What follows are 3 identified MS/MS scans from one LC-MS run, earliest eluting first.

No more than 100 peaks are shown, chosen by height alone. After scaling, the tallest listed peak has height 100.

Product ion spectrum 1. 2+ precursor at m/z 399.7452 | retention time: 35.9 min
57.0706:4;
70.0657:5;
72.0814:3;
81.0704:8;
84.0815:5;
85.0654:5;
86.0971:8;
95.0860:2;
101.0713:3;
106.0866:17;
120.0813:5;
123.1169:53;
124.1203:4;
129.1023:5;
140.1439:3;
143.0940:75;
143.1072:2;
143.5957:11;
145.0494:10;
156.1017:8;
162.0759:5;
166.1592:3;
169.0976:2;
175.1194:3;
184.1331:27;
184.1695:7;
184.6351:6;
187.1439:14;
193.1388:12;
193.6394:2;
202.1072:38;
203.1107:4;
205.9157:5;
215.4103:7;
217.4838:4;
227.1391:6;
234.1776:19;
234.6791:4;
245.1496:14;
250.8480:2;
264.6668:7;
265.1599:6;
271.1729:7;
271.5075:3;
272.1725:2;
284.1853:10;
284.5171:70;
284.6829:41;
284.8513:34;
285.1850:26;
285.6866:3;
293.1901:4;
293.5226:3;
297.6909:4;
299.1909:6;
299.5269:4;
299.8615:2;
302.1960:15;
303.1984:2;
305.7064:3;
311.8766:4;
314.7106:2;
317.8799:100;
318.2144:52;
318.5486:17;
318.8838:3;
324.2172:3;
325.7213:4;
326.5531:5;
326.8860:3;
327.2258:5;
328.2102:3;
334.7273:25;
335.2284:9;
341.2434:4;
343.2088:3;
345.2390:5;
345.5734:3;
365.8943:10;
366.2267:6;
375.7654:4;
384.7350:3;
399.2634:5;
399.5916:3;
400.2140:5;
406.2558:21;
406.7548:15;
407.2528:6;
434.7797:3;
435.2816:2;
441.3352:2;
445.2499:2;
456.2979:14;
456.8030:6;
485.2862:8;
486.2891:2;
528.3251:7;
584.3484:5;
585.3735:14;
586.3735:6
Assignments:
* 70.0657 = immonium P
* 86.0971 = immonium L/I
* 101.0713 = immonium Q
* 175.1194 = y1
* 187.1439 = a2
* 272.1725 = y2
* 343.2088 = y3
* 456.2979 = y4
* 584.3484 = y5
Peptide call: TLQLAPR - 90%
Error: -0.1 ppm

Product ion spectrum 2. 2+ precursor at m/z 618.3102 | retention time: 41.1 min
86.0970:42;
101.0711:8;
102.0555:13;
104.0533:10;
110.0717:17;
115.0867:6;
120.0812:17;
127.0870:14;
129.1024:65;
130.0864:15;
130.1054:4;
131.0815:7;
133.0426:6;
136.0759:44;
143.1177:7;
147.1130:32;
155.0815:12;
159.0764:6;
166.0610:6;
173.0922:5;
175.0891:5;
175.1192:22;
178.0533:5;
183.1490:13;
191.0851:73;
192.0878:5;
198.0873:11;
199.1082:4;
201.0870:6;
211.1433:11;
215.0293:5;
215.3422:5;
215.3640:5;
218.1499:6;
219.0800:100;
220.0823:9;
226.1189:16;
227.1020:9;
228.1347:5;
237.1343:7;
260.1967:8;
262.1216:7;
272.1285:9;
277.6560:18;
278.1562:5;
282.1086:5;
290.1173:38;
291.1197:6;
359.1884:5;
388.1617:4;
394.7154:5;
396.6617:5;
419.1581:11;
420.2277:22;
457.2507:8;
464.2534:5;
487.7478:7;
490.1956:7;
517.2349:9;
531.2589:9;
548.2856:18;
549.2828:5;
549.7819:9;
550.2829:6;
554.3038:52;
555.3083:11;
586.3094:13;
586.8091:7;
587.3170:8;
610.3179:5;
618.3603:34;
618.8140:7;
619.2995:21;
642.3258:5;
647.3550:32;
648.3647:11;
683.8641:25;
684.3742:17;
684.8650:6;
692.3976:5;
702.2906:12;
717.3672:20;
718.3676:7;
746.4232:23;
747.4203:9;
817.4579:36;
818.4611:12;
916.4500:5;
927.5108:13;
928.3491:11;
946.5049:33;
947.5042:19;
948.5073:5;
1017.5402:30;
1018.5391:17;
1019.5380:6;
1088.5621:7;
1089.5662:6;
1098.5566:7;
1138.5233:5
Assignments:
* 86.0970 = immonium L/I
* 101.0711 = immonium Q
* 102.0555 = immonium E
* 104.0533 = immonium M
* 129.1024 = y1-H2O
* 130.0864 = y1-NH3
* 130.1054 = y1-H2O isotope
* 133.0426 = immonium C(cam)
* 147.1130 = y1
* 155.0815 = b2-CH4SO
* 173.0922 = internal AE-CO
* 191.0851 = a2
* 192.0878 = a2 isotope
* 201.0870 = internal AE
* 219.0800 = b2
* 220.0823 = b2 isotope
* 226.1189 = b3-CH4SO
* 228.1347 = internal VQ
* 260.1967 = y2
* 262.1216 = a3
* 290.1173 = b3
* 291.1197 = b3 isotope
* 388.1617 = internal VQC[+57.0215]
* 419.1581 = b4
* 420.2277 = y3
* 490.1956 = b5
* 531.2589 = y4-NH3
* 548.2856 = y4
* 586.3094 = p-CH4SO++
* 586.8091 = p-CH4SO++ isotope
* 647.3550 = y5
* 746.4232 = y6
* 747.4203 = y6 isotope
* 817.4579 = y7
* 818.4611 = y7 isotope
* 946.5049 = y8
* 947.5042 = y8 isotope
* 948.5073 = y8 2nd isotope
* 1017.5402 = y9
* 1018.5391 = y9 isotope
* 1019.5380 = y9 2nd isotope
Peptide call: M[+15.9949]AAEAVVQC[+57.0215]IK - 99%
Error: +0.7 ppm | Taxon: Ectocarpus siliculosus
Probably co-isolated: AKEDEEPEPLYPNAPR/3 at m/z 618.97, with y1 175.1192, y4 457.2507, y5 554.3038, b6 702.2906, y6 717.3672, y8 927.5108, b10 1138.5233

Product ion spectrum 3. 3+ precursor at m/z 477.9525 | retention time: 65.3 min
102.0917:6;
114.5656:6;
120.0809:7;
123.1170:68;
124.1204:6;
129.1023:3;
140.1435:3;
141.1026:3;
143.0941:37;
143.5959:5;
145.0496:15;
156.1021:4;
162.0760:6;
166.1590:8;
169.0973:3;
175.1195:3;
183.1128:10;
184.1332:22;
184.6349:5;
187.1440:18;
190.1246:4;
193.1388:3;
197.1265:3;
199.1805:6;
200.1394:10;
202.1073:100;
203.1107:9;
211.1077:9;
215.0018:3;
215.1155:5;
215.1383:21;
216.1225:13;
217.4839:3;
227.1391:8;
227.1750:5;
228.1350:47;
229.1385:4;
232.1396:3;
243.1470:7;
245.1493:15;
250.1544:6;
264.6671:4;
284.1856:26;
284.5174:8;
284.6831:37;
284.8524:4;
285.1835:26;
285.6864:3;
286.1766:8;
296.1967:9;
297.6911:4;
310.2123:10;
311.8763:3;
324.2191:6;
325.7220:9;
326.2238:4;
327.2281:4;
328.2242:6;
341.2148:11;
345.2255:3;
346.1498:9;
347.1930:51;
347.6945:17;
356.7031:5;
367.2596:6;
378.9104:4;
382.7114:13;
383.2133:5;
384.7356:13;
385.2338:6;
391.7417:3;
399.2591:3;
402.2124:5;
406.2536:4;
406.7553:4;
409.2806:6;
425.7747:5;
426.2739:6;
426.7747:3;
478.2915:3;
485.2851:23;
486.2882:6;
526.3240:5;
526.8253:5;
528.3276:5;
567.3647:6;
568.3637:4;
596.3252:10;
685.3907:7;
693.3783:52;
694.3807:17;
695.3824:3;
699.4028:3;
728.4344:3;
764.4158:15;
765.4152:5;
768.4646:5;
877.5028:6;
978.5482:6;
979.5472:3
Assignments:
* 175.1195 = y1
* 200.1394 = a2
* 211.1077 = b2-NH3
* 215.1155 = y2-NH3
* 228.1350 = b2
* 229.1385 = b2 isotope
* 232.1396 = y2
* 286.1766 = internal TLA
* 310.2123 = internal LLT-H2O
* 328.2242 = internal LLT
* 341.2148 = b3
* 345.2255 = y3
* 347.1930 = y7++
* 347.6945 = y7++ isotope
* 382.7114 = y8++
* 383.2133 = y8++ isotope
* 399.2591 = internal LTLA
* 596.3252 = y6
* 693.3783 = y7
* 694.3807 = y7 isotope
* 695.3824 = y7 2nd isotope
* 764.4158 = y8
* 765.4152 = y8 isotope
* 877.5028 = y9
* 978.5482 = y10
* 979.5472 = y10 isotope
Peptide call: LNLLTLAPGGHIGR - 99%
Error: -0.1 ppm | Taxon: Ectocarpus siliculosus

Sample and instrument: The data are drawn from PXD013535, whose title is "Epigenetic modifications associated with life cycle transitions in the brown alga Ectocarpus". Material from Ectocarpus siliculosus was analysed. Recorded for this sample: strain: Ec32; material: histones from isolated nuclei; extract: acid-extracted histones, SDS-PAGE gel band, protease digest. For digestion, trypsin was used. The spectra come from Q Exactive HF-X, and fragmentation was by HCD.